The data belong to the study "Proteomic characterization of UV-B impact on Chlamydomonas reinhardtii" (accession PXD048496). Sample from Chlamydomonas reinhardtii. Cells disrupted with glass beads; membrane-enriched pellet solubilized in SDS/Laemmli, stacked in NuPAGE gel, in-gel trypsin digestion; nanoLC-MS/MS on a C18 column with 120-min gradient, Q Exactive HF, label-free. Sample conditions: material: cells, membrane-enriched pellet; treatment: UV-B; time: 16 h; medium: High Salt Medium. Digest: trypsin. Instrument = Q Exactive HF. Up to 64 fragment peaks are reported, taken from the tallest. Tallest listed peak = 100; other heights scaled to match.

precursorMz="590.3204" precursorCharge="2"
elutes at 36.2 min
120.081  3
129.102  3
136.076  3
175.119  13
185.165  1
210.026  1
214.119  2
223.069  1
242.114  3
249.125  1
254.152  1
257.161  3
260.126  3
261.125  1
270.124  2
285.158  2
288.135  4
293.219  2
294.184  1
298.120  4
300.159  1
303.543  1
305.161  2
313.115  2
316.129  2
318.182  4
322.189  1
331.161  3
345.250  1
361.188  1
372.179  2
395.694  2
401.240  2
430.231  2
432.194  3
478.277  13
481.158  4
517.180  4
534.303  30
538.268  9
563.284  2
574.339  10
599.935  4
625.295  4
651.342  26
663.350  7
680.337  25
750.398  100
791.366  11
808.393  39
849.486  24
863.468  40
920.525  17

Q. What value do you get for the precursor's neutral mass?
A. First m/z − 1.00728, then × 2: 1178.626 Da.

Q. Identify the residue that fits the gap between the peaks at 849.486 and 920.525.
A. That is a gap of 71.039, so it matches alanine (A) (residue mass 71.037).

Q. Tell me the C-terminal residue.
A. Arginine, R.

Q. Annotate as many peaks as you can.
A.
175.119 y1 +R
538.268 y4 +FTD
651.342 y5 +L
849.486 y7 +VV
920.525 y8 +A
260.126 b3 +TGT
331.161 b4 +A
430.231 b5 +V
242.114 b3-18
120.081 immonium F

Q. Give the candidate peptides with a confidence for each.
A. TGTAVVLFTDR [99%]

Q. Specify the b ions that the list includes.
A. b3, b4 and b5.